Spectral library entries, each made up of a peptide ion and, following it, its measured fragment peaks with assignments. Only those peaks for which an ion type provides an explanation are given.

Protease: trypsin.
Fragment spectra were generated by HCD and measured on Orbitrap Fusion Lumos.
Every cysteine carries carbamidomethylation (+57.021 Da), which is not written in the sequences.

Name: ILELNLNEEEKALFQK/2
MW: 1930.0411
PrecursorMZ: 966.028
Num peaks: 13
120.081 36 imm. F
129.103 46 y(1)-H2O
147.113 30 y(1)
199.181 96 a(2)
227.176 78 b(2)
258.146 35 y(2)-NH3
356.220 100 b(3)
422.242 47 y(3)
535.326 28 y(4)
606.364 29 y(5)
1235.629 52 y(10)
1462.755 28 y(12)
1463.760 30 y(12) isotope
Assignment confidence: firm, 99%